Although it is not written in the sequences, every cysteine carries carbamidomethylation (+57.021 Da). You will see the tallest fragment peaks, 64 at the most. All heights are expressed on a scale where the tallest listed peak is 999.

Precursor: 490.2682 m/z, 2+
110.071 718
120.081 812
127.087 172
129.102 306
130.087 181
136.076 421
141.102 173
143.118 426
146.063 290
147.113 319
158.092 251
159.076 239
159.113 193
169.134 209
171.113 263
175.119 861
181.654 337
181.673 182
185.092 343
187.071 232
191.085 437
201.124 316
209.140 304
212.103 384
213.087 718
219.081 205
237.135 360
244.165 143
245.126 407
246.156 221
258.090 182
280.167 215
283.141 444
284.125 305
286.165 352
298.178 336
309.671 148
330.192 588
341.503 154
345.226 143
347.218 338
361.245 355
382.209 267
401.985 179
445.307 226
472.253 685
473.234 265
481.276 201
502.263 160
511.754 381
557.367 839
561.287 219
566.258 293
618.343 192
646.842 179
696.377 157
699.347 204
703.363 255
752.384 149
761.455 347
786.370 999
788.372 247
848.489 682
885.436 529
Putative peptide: MSGFPVTIK
Confidence in the match: confident
PTMs: none; Chemical formula: C45H74N10O12S; Intensity explained: 24%; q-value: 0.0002; Protein's organism: Mycobacterium tuberculosis; Stretches of unproven order: G3-F4, P5-V6, T7-I8
Identified fragments: y5+ 557.367, immonium F 120.081, y8+ 848.489, a2+ 191.085, y3+ 361.245, y7+ 761.455, internal-PVT 298.178, y1+ 147.113, y1-H2O+ 129.102, internal-PVT-H2O 280.167, b2+ 219.081, b3-H2O+ 258.090, y1-NH3+ 130.087

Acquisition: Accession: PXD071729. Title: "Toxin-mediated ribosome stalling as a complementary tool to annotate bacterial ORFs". The sample material stems from Mycobacterium tuberculosis H37Rv. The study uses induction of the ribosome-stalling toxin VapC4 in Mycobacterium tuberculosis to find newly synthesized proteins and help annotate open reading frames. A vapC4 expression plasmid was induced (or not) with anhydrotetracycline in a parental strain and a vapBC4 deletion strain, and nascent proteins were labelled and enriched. Digestion protease: trypsin. The instrument used was Orbitrap Eclipse.